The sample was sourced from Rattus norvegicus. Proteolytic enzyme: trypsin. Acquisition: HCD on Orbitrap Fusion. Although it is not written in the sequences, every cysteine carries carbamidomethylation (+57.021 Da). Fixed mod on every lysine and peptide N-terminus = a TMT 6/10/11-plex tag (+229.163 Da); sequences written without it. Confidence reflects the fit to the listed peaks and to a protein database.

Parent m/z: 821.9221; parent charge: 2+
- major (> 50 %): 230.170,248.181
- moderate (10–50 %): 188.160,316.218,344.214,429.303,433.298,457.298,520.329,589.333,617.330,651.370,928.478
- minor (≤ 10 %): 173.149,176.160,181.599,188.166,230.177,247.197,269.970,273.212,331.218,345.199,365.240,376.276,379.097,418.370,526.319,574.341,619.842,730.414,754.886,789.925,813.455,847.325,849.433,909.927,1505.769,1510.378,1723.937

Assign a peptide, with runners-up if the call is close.
- NICLM(ox)DMSGK [very strong]

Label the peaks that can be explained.
230.170 tag ion, 316.218 a1, 344.214 b1, 376.276 y1, 429.303 a2, 433.298 y2, 457.298 b2, 520.329 y3, 589.333 a3, 617.330 b3, 651.370 y4, 730.414 b4, 789.925 precursor-CH4SO^2+, 813.455 b5-CH4SO, 849.433 y6-CH4SO, 928.478 b6-CH4SO

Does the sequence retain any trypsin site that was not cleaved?
It has none.

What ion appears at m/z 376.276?
m/z 376.276 represents y1, namely the last residue (K), charge 1+.